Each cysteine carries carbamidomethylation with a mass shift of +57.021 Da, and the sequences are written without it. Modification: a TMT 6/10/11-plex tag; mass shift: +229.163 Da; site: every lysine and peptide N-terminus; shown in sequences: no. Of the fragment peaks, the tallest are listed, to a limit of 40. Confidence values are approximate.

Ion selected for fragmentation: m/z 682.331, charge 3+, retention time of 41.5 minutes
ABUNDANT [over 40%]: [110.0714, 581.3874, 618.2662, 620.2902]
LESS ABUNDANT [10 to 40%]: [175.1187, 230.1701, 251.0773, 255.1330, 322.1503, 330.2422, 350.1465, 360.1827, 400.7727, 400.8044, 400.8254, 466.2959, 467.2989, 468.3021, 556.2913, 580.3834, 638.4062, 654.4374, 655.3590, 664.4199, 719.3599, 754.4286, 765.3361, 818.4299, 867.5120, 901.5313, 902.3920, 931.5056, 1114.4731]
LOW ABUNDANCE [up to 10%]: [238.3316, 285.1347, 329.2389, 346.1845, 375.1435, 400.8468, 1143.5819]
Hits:
- DM[Oxidation]QVVLPDHFPECGR [99%]
Chemical formula: C85[13C]4H138N23[15N]O27S2 | Monoisotopic mass: 2043.9709 Da | Matched intensity: 62% | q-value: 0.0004 | Protein match: Potassium channel tetramerisation domain containing 12b (Kctd12b, A0A8I6A7D3) | Protein positions: 85-99 | Neutral mass: 2043.971 Da | Order not shown by the fragments: D1-Q3, P7-D8, P11-G14
Peak assignments: 618.27 (y5) | 110.07 (H immonium) | 620.29 (b3) | 1114.47 (y9) | 765.34 (y6) | 902.39 (y7) | 754.43 (b5-CH4SO) | 719.36 (b4) | 818.43 (b5) | 230.17 (cleaved tag) | 350.15 (int. PDH) | 655.36 (b4-CH4SO) | 867.51 (b6-CH4SO) | 931.51 (b6) | 556.29 (b3-CH4SO) | 175.12 (y1) | 1143.58 (b8) | 285.13 (int. HF) | 375.14 (y3-NH3)

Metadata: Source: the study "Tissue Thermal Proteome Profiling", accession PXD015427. The sample originates from Rattus norvegicus. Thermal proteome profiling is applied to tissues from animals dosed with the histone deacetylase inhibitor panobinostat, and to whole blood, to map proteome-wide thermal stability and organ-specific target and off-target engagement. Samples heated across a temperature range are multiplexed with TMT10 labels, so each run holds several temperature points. Proteolytic enzyme: trypsin. Instrument: Q Exactive (fragmentation by HCD).